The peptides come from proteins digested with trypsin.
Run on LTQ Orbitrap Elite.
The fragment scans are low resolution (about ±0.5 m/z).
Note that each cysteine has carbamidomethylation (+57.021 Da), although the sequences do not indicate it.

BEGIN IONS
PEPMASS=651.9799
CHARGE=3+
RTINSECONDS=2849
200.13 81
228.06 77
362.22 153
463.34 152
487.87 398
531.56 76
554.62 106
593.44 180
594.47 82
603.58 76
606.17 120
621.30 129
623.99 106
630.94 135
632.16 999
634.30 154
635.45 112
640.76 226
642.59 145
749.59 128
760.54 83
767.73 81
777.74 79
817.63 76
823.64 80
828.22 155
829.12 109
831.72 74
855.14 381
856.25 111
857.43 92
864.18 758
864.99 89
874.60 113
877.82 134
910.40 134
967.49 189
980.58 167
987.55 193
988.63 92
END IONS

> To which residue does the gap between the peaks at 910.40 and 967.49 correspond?
The two peaks differ by 57.09; this matches glycine (G), residue mass 57.02.

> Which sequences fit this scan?
#1 NIAFEVEAIGSCEATSQK - 99%

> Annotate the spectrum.
ion	m/z
a(2)	200.13
b(2)	228.06
y(3)	362.22
y(4)	463.34
y(12)^2+	640.76
y(16)-18^2+	855.14
y(16)^2+	864.18
b(8)	874.60
y(8)	910.40
y(9)	967.49
b(9)	987.55
b(9) isotope	988.63

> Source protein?
Uncharacterized protein (Tb08.28A12.190, Q57WL3), residues 431 to 448.

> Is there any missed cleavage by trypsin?
No site was missed.

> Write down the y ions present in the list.
y3, y4, y8, y9, y12 and y16.